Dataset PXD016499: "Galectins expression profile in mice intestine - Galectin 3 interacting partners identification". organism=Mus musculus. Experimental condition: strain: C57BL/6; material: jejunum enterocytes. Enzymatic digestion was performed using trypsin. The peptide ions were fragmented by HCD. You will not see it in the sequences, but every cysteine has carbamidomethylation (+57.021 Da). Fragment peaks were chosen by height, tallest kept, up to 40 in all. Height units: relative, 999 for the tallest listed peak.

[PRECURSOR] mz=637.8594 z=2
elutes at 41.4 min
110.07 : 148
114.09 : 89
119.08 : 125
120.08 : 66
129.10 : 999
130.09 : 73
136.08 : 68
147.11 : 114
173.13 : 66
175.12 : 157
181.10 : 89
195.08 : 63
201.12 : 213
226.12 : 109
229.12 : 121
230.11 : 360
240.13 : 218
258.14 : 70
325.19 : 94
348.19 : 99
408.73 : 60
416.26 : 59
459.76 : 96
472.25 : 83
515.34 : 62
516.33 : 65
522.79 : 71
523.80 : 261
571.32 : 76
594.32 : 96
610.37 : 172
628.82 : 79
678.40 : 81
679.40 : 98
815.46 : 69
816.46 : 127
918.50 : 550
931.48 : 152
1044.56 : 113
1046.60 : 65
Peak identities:
147.11  y1+ +K
348.19  y3+ +SN
594.32  y5+ +FV
918.50  y8+ +PQV
459.76  y8++
1046.60  y9+ +K
523.80  y9++
229.12  b2+ +VE
129.10  y1-H2O+
130.09  y1-NH3+
201.12  a2+
325.19  internal PQV
472.25  internal PQVF
571.32  internal PQVFV
120.08  F immonium
Top hit: VEKPQVFVSNK [high, 99%]
Error: +0.9 ppm | Intensity explained: 52% | Backbone bonds with an ion: 5 of 10 | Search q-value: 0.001 | From protein: Mannose-1-phosphate guanylyltransferase catalytic subunit beta (Gmppb, Q8BTZ7) | Protein positions: 160-170 | Organism: Mus musculus | Observed mass: 1273.704 Da | Termini: one end was not made by the enzyme | Order taken from the database: V1-E2, P4-V6, F7-V8, S9-N10